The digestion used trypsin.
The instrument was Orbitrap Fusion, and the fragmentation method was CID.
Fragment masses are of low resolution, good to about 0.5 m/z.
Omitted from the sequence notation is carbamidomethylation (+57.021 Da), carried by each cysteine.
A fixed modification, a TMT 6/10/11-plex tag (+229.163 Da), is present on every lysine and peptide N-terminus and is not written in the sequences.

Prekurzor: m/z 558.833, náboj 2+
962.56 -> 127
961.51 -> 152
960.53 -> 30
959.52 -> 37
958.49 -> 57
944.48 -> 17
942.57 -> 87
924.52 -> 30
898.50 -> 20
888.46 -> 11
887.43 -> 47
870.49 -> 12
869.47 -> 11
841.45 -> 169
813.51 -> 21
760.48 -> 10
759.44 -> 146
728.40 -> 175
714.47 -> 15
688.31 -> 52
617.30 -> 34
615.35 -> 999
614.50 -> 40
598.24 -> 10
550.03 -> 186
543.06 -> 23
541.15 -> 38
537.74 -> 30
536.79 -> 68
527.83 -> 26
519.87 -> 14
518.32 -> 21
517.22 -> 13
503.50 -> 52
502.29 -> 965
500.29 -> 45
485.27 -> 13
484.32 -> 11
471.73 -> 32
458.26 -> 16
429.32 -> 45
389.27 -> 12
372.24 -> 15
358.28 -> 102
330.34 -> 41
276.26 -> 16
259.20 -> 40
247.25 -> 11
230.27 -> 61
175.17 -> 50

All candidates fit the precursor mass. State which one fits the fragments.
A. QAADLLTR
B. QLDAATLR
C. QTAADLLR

A
Matched b and y fragment ions: 14 for A, 8 for B and 4 for C.

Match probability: 99%
Fragment assignments: 175.17: y1, 389.27: y3, 502.29: y4, 617.30: y5, 688.31: y6, 759.44: y7, 358.28: b1, 429.32: b2, 500.29: b3, 615.35: b4, 728.40: b5, 841.45: b6, 942.57: b7, 259.20: y2-NH3, 924.52: b7-H2O, 330.34: a1, 813.51: a6, 550.03: p-H2O²⁺, 760.48: y7 isotope